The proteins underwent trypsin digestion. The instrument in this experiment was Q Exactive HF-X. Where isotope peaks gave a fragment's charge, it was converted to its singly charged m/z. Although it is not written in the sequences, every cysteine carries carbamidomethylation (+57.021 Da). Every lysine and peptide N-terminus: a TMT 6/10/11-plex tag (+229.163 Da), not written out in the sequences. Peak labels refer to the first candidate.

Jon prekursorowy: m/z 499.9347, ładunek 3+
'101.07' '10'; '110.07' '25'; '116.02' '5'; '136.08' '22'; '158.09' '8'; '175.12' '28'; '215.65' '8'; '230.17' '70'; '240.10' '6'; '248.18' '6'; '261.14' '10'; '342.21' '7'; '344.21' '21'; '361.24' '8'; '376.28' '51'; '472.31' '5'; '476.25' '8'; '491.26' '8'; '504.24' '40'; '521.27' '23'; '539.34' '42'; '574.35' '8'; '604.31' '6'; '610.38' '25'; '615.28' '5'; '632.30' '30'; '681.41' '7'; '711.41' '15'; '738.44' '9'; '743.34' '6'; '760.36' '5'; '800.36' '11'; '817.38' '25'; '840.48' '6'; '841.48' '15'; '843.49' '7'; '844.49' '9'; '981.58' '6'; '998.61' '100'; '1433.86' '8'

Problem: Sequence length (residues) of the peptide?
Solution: 9 amino acid residues.

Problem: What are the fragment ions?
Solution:
y1 +K	376.28
y2 +Y	539.34
y3 +A	610.38
y4 +A	681.41
y5 +G	738.44
b1 +N	344.21
b2 +C	504.24
b3 +Q	632.30
b4 +Q	760.36
b5 +G	817.38
b3-NH3	615.28
b4-NH3	743.34
b5-NH3	800.36
a2	476.25
a3	604.31
immonium Q	101.07
immonium Y	136.08
cleaved tag	230.17

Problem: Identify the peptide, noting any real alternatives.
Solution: NCQQGAAYK (prob. 0.99)

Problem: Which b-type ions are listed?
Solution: b1, b2, b3, b4 and b5.

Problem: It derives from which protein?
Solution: Lysine-specific demethylase 3A (KDM3A, Q9Y4C1), residues 694 to 702.

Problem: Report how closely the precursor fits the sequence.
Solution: Computed m/z 499.9343, giving +0.8 ppm error.

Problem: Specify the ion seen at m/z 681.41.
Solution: m/z 681.41 represents y4, namely the last 4 residues (AAYK), charge 1+.